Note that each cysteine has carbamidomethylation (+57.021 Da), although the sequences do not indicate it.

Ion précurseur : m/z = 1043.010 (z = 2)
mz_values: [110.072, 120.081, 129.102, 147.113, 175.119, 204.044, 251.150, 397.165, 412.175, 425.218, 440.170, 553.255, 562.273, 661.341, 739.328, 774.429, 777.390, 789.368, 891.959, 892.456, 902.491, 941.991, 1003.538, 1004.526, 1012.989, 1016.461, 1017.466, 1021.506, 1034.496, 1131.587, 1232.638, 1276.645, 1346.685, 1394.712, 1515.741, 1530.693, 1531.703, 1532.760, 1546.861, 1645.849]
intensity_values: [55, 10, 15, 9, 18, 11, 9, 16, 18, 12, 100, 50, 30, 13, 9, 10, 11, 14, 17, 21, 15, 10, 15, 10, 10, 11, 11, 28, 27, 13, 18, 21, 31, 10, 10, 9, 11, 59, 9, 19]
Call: [+43.0058]-CVHIWNTQTGALVHSYR [secure]
Mods: carbamylation on the N-terminus
Calculated mass: 2084.0010 Da
Protein: F-box-like/WD repeat-containing protein TBL1XR1 (TBL1XR1, Q9BZK7)
Protein positions: 465-481
Precursor neutral mass: 2084.005 Da
Order not fixed by the main ion series: G10-A11, S15-Y16
Interpreted peaks: immonium H at 110.072, y1 at 175.119, b1 at 204.044, int(HI) at 251.150, a3 at 412.175, y3 at 425.218, b3 at 440.170, b4 at 553.255, y4 at 562.273, y5 at 661.341, b5 at 739.328, y6 at 774.429, y15^2 at 891.959, y15^2 iso1 at 892.456, y8 at 902.491, y9 at 1003.538, p-17^2 at 1034.496, y10 at 1131.587, y11 at 1232.638, y12 at 1346.685, y13-17 at 1515.741, y13 at 1532.760, y14 at 1645.849

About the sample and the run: Organism of origin: Homo sapiens. Experimental condition: material: cell line; strain: SNU119. The protease here was trypsin. Spectra were acquired by HCD fragmentation.